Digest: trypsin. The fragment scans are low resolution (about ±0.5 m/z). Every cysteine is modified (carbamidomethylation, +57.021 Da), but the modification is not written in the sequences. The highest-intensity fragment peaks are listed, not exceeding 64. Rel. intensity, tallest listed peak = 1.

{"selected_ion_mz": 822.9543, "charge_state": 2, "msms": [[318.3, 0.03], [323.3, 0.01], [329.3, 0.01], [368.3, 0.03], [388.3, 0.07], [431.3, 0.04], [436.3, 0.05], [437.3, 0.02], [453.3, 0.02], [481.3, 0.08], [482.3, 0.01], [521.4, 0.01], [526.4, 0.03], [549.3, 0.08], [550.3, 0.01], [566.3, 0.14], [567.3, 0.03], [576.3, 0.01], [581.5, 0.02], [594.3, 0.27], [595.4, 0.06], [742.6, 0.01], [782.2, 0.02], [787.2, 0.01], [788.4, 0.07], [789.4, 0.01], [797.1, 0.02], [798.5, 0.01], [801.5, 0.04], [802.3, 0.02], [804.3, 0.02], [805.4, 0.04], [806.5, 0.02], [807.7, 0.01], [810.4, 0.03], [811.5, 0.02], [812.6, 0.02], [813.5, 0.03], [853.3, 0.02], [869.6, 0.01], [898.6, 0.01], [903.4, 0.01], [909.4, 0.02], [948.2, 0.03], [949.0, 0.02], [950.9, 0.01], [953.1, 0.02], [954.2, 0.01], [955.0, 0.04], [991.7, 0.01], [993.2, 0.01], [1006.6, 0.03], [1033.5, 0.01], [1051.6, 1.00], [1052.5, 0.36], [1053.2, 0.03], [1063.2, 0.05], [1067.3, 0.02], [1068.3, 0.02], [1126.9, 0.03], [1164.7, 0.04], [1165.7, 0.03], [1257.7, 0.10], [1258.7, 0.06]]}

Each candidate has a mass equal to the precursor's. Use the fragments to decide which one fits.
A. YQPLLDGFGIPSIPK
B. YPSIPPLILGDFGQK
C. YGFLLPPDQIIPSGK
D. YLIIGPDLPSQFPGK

C, i.e. YGFLLPPDQIIPSGK.

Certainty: 98%
Identified fragments: 368.3 = b3; 388.3 = y4; 453.3 = a4; 481.3 = b4; 482.3 = b4 M+1; 526.4 = y10++; 566.3 = a5; 594.3 = b5; 595.4 = b5 M+1; 788.4 = b7; 789.4 = b7 M+1; 903.4 = b8; 1051.6 = y10; 1052.5 = y10 M+1; 1164.7 = y11; 1165.7 = y11 M+1; 1257.7 = b11; 1258.7 = b11 M+1